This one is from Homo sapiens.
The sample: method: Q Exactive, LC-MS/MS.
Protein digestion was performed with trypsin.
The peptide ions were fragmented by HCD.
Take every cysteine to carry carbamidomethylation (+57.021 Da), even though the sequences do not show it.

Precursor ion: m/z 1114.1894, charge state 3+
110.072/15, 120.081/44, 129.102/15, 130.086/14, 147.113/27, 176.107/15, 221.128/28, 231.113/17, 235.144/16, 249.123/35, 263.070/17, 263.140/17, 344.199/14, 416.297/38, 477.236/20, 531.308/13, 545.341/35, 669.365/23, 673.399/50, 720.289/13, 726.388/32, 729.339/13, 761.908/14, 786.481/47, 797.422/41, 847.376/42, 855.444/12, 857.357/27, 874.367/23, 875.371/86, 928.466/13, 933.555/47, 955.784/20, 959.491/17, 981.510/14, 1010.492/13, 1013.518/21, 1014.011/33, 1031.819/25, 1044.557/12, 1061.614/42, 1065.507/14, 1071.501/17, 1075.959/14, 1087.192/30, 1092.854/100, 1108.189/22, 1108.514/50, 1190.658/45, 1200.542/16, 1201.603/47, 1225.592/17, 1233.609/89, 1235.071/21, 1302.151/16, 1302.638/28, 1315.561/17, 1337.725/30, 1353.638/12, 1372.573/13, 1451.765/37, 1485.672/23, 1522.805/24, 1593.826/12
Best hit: FTLDCTHPVEDGIM[Oxidation]DAANFEQFLQERIK - 99%
Monoisotopic mass: 3339.5540 Da
Error: -2.3 ppm
Intensity explained: 81%
Bond coverage: 21 of 27
Taxon: Homo sapiens
Order not shown by the fragments: F1-T2, L3-D4, C5-T6, P8-V9, M14-D15, R26-I27
Fragment ions: immonium H (110.072); immonium F (120.081); y1-H2O (129.102); y1-NH3 (130.086); y1 (147.113); a2 (221.128); b2-H2O (231.113); b2 (249.123); int M[Oxidation]D (263.070); b3-H2O (344.199); y3 (416.297); b4 (477.236); y8 2+ (531.308); y4 (545.341); y10 2+ (669.365); y5 (673.399); y11 2+ (726.388); y12 2+ (761.908); y6 (786.481); y13 2+ (797.422); a7 (847.376); b7-H2O (857.357); b15 2+ (874.367); b7 (875.371); y15 2+ (928.466); y7 (933.555); y17-CH4SO 2+ (981.510); y17 2+ (1013.518); y8 (1061.614); b9 (1071.501); b19 2+ (1075.959); precursor-CH4SO 3+ (1092.854); precursor-H2O 3+ (1108.189); precursor-NH3 3+ (1108.514); y9 (1190.658); b10 (1200.542); y21-CH4SO 2+ (1201.603); y21 2+ (1233.609); y22 2+ (1302.151); b11 (1315.561); y10 (1337.725); b12 (1372.573); y11 (1451.765); b13 (1485.672); y12 (1522.805); y13 (1593.826)